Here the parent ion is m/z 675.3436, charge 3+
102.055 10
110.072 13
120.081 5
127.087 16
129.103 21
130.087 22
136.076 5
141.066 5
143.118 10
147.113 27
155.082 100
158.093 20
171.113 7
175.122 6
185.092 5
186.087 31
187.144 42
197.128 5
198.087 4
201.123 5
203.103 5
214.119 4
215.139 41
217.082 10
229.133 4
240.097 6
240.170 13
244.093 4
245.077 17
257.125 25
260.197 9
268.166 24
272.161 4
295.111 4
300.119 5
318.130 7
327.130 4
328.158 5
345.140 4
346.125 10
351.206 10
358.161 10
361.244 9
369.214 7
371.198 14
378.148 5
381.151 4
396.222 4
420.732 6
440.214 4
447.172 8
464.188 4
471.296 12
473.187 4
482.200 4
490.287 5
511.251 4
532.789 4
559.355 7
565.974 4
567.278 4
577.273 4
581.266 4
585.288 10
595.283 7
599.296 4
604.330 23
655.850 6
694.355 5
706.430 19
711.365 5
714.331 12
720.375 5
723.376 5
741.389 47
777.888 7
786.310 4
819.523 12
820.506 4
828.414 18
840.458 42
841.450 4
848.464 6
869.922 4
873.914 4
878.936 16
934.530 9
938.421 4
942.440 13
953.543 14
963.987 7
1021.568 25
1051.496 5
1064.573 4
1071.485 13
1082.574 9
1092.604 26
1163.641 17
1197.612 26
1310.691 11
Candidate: PGITTDELDEIVHNETIK - 0.99
Elemental formula: C87H142N22O33
Matched intensity: 71%
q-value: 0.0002
Protein: Methionine aminopeptidase 1 (MAP1, Q01662)
Position in protein: 158-175
Species: Saccharomyces cerevisiae
Measured neutral mass: 2023.009 Da
Order taken from the database: none
Marked peaks: 102.06 -> immonium E | 110.07 -> immonium H | 127.09 -> a2 | 129.10 -> y1-H2O | 130.09 -> y1-NH3 | 143.12 -> int GI-CO | 147.11 -> y1 | 155.08 -> b2 | 171.11 -> int GI | 185.09 -> int TT-H2O | 187.14 -> int IT-CO | 197.13 -> int IT-H2O | 203.10 -> int TT | 215.14 -> int IT | 217.08 -> int TD | 240.17 -> a3 | 244.09 -> int NE | 245.08 -> int DE | 260.20 -> y2 | 268.17 -> b3 | 272.16 -> int GIT | 300.12 -> int TTD-H2O | 318.13 -> int TTD | 327.13 -> int NET-H2O | 345.14 -> int NET | 346.13 -> int TDE | 351.21 -> b4-H2O | 358.16 -> int DEL | 361.24 -> y3 | 369.21 -> b4 | 371.20 -> y6++ | 381.15 -> int HNE | 420.73 -> y7++ | 447.17 -> int TTDE | 473.19 -> int DELD | 482.20 -> int HNET | 490.29 -> y4 | 532.79 -> y9-H2O++ | 567.28 -> b6-H2O | 585.29 -> b6 | 604.33 -> y5 | 655.85 -> y11++ | 711.37 -> y12-H2O++ | 714.33 -> b7 | 720.38 -> y12++ | 723.38 -> y6-H2O | 741.39 -> y6 | 777.89 -> y13++ | 828.41 -> y14++ | 840.46 -> y7 | 869.92 -> y15-H2O++ | 873.91 -> b16-H2O++ | 878.94 -> y15++ | 942.44 -> b9 | 953.54 -> y8 | 963.99 -> y17++ | 1064.57 -> y9-H2O | 1071.49 -> b10 | 1197.61 -> y10 | 1310.69 -> y11

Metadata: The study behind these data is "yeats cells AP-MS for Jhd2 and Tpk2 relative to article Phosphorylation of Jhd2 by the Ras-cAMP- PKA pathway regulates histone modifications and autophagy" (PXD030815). The sample derives from Saccharomyces cerevisiae. Sample details: material: affinity-purified protein complexes from cell lysate; medium: YPD rich medium; time: grown to OD600 1.0; extract: anti-FLAG or IgG bead affinity purification, on-bead trypsin digest. Proteolytic enzyme: trypsin. Fragmentation was carried out by HCD, with Q Exactive HF as the instrument.